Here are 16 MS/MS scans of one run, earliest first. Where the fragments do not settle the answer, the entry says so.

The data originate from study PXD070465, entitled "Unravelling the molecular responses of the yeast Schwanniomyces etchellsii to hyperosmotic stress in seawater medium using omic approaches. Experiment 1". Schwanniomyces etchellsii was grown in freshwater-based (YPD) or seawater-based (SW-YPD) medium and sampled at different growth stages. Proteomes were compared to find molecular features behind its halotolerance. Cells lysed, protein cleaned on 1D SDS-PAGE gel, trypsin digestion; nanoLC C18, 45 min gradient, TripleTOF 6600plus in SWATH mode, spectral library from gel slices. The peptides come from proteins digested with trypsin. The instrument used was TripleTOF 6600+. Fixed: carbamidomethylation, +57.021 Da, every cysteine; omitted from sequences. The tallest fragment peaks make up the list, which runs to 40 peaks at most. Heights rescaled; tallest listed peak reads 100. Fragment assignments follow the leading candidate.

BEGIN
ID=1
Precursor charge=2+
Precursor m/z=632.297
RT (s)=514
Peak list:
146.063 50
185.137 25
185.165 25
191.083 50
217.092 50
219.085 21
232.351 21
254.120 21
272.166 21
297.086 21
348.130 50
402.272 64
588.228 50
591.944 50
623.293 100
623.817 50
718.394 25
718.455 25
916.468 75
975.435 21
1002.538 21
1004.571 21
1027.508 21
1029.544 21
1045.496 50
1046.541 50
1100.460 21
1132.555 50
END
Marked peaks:
| m/z | ion |
|---|---|
| 402.272 | y4 |
| 916.468 | y8 |
| 1045.496 | y9 |
| 1132.555 | y10 |
| 272.166 | y3-NH3 |
| 1027.508 | y9-H2O |
| 1100.460 | b10-NH3 |
| 191.083 | a2 |
| 623.293 | p-H2O^2 |
Best candidate: MSEEEQQLAAK
Reliability: moderate, 80%
Could also be: something unlisted (very weak, 20%)

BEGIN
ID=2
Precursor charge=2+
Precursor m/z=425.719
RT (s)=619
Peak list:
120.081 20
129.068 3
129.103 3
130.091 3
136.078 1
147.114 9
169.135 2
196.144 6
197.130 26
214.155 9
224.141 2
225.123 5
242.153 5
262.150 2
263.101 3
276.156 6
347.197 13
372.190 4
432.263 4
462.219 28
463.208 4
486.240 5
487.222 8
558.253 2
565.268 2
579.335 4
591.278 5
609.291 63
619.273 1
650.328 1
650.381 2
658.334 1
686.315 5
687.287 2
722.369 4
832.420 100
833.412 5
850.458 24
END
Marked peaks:
| m/z | ion |
|---|---|
| 147.114 | y1 |
| 276.156 | y2 |
| 347.197 | y3 |
| 462.219 | y4 |
| 609.291 | y5 |
| 722.369 | y6 |
| 242.153 | b2 |
| 129.103 | y1-H2O |
| 591.278 | y5-H2O |
| 224.141 | b2-H2O |
| 225.123 | b2-NH3 |
| 372.190 | b3-NH3 |
| 486.240 | b4-H2O |
| 487.222 | b4-NH3 |
| 558.253 | b5-NH3 |
| 686.315 | b6-H2O |
| 687.287 | b6-NH3 |
| 214.155 | a2 |
| 120.081 | imm F |
Best candidate: QIFDAEK
Reliability: very strong, 99%
Could also be: -
Chemical formula: C38H59N9O13

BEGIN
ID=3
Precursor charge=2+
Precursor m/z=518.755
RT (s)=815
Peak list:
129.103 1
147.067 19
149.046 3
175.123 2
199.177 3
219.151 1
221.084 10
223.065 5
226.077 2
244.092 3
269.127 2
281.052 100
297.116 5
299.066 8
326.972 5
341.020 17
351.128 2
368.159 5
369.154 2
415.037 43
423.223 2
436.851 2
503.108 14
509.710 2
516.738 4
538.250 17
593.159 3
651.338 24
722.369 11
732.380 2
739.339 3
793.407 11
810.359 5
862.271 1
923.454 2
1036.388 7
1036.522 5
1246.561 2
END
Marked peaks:
| m/z | ion |
|---|---|
| 423.223 | y3 |
| 538.250 | y4 |
| 651.338 | y5 |
| 722.369 | y6 |
| 793.407 | y7 |
| 244.092 | b2 |
| 129.103 | y1-H2O |
| 297.116 | b3-H2O |
| 368.159 | b4-H2O |
Best candidate: ENAAIDFEK
Reliability: strong, 90%
Could also be: -
Chemical formula: C45H69N11O17

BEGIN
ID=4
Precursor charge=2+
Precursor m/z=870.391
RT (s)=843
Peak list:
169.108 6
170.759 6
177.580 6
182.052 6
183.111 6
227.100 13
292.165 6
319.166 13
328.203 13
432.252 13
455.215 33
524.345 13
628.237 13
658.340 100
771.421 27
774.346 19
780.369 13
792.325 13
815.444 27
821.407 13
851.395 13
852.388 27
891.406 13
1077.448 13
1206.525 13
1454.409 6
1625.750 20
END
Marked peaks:
| m/z | ion |
|---|---|
| 319.166 | y3 |
| 432.252 | y4 |
| 891.406 | y8 |
| 1206.525 | y11 |
Best candidate: LDAAYEGEENESLSGR
Reliability: moderate, 80%
Could also be: something unlisted (very weak, 20%)

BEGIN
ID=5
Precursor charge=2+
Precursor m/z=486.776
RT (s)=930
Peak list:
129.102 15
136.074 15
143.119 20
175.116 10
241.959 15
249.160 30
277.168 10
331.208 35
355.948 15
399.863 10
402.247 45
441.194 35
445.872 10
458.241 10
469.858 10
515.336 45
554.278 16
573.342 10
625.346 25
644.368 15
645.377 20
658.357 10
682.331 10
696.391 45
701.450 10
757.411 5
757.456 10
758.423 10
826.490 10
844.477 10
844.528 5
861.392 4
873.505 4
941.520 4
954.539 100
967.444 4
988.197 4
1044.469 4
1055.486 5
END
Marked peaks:
| m/z | ion |
|---|---|
| 175.116 | y1 |
| 331.208 | y3 |
| 402.247 | y4 |
| 515.336 | y5 |
| 644.368 | y6 |
| 757.456 | y7 |
| 844.477 | y8 |
| 826.490 | y8-H2O |
| 441.194 | b4-NH3 |
| 554.278 | b5-NH3 |
| 682.331 | b7-NH3 |
Best candidate: QSLELAGVR
Reliability: very strong, 99%
Could also be: -
Chemical formula: C41H73N13O14

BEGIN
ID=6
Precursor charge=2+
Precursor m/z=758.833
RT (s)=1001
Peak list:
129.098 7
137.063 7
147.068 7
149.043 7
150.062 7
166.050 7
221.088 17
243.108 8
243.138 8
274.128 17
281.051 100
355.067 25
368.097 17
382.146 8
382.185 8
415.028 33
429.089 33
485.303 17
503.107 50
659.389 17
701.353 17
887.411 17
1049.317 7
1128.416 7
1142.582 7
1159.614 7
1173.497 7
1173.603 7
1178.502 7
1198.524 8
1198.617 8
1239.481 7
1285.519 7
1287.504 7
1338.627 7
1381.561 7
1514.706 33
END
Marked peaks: -
Best candidate: not identified

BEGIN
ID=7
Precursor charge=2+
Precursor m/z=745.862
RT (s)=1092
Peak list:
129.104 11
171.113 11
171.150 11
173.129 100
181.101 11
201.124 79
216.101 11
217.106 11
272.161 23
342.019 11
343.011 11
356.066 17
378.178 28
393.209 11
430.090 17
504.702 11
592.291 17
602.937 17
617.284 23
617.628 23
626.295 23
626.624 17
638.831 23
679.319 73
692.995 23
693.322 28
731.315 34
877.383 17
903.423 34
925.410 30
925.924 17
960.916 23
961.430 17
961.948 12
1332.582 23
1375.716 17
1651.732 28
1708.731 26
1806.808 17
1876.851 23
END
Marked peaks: -
Best candidate: no confident match

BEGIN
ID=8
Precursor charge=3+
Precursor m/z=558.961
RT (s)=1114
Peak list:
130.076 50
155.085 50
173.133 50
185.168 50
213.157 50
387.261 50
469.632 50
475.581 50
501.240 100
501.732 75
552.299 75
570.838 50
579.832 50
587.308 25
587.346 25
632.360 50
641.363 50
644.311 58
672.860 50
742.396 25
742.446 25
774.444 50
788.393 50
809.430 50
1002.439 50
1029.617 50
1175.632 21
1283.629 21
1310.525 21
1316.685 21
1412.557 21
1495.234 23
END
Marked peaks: -
Best candidate: no reliable match

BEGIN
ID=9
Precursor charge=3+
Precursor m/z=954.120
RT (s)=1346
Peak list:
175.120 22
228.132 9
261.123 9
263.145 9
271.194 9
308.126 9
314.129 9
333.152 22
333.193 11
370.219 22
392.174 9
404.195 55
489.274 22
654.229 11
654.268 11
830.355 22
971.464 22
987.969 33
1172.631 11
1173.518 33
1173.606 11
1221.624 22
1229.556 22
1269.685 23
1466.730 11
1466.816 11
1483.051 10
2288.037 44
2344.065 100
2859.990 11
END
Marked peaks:
| m/z | ion |
|---|---|
| 175.120 | y1 |
| 971.464 | y8 |
| 2344.065 | y22 |
| 333.152 | b3 |
| 404.195 | b4 |
Best candidate: FANAIGPSEAPNFSVTSQAHQLSDTDR
Reliability: weak, 60%
Could also be: something unlisted (weak, 40%)

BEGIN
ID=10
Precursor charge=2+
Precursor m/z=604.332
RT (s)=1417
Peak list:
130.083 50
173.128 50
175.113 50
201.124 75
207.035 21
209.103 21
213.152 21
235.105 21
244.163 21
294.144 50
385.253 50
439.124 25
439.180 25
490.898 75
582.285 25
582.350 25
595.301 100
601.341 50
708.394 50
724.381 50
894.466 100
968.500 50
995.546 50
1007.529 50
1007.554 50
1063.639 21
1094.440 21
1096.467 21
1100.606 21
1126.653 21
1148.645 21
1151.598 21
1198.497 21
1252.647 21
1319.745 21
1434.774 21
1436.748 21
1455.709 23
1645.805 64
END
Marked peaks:
| m/z | ion |
|---|---|
| 595.301 | y5 |
| 708.394 | y6 |
| 894.466 | y8 |
| 1007.529 | y9 |
| 201.124 | b2 |
| 173.128 | a2 |
Best candidate: SLIADLPYTSK
Reliability: strong, 85%
Could also be: something unlisted (very weak, 15%)
Chemical formula: C55H90N12O18

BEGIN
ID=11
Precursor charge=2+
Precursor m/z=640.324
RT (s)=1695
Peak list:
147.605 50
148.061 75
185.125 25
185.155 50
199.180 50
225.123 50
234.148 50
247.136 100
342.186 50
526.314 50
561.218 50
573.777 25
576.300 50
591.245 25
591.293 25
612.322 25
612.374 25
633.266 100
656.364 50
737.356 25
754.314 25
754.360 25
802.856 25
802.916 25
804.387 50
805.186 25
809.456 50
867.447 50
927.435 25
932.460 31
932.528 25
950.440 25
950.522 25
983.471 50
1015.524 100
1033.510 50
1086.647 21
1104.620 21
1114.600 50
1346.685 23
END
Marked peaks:
| m/z | ion |
|---|---|
| 148.061 | y1 |
| 591.245 | y6 |
| 754.314 | y7 |
| 526.314 | b5 |
| 804.387 | b7 |
| 932.460 | b9 |
| 1033.510 | b10 |
| 199.180 | a2 |
Best candidate: LLDLAYDGATVE
Reliability: moderate, 75%
Could also be: something unlisted (very weak, 25%)

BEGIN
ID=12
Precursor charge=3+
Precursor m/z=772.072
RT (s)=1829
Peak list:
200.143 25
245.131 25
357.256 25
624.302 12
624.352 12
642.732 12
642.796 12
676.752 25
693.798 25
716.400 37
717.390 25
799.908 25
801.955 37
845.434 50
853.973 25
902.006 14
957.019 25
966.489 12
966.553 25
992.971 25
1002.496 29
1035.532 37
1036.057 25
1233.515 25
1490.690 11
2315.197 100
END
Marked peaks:
| m/z | ion |
|---|---|
| 716.400 | y7 |
| 845.434 | y8 |
| 853.973 | y15^2 |
| 1035.532 | y18^2 |
| 245.131 | b2 |
| 799.908 | b13^2 |
Best candidate: MLTFDKVLTEYKEGVTNIGR
Reliability: weak, 60%
Could also be: something unlisted (weak, 40%)

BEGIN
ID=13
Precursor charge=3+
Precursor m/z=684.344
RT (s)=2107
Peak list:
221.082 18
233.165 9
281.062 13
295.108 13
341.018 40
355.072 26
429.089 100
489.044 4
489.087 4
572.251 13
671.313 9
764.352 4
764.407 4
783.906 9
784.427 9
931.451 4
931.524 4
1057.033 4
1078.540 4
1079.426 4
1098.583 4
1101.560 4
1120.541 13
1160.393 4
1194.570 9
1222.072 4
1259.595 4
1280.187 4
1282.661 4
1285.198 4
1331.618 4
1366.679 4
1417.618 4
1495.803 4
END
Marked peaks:
| m/z | ion |
|---|---|
| 1120.541 | y10 |
| 572.251 | b5 |
| 671.313 | b6 |
| 1078.540 | b9 |
Best candidate: DAKPCVIFFDELDSVAPK
Reliability: weak, 60%
Could also be: something unlisted (weak, 40%)

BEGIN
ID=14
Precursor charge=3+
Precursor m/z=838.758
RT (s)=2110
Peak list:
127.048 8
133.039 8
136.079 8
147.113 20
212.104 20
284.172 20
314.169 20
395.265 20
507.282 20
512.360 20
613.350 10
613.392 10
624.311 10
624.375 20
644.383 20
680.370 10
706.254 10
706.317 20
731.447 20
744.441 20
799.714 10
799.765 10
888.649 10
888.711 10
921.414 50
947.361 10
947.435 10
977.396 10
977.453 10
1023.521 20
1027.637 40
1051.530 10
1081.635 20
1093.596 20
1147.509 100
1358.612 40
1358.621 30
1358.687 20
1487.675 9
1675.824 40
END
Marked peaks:
| m/z | ion |
|---|---|
| 147.113 | y1 |
| 706.317 | y6 |
| 921.414 | y9 |
| 1147.509 | y11 |
| 1358.612 | y13 |
| 1027.637 | b10 |
Best candidate: ILLSVVSMLAEPNPESGANVDACK
Reliability: strong, 90%
Could also be: -
Chemical formula: C107H180N28O37S2

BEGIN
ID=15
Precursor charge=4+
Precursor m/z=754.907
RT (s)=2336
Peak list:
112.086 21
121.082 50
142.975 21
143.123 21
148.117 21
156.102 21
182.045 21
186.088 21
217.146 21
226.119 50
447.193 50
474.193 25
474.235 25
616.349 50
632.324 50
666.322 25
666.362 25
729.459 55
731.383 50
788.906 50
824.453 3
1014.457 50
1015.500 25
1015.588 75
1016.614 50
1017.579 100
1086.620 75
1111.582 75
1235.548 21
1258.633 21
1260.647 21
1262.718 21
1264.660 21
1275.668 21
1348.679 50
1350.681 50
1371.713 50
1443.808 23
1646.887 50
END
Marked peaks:
| m/z | ion |
|---|---|
| 1015.588 | y10 |
| 1348.679 | y13 |
| 731.383 | y14^2 |
| 1111.582 | b11 |
| 1258.633 | b12 |
| 1371.713 | b13 |
| 666.322 | y13-NH3^2 |
| 1275.668 | b24-H2O^2 |
| 447.193 | internal-ISMD |
Best candidate: LKADNPSSLGQFIAIISMDPLDLKGSSAK
Reliability: weak, 60%
Could also be: something unlisted (weak, 40%)

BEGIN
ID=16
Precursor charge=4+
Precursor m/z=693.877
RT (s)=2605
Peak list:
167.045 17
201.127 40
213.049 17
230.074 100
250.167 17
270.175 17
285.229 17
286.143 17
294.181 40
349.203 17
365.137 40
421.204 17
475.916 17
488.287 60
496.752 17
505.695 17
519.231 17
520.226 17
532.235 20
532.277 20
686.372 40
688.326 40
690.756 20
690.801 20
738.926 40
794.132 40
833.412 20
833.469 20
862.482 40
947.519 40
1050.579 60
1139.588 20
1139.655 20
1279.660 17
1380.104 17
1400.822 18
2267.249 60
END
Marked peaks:
| m/z | ion |
|---|---|
| 294.181 | y2 |
| 1050.579 | y9 |
| 738.926 | y13^2 |
| 2267.249 | y20 |
| 794.132 | y21^3 |
| 230.074 | b2 |
| 213.049 | b2-NH3 |
Best candidate: DNYIAQDHILLALLEDASIKEIFK
Reliability: strong, 90%
Could also be: -
Chemical formula: C127H202N30O39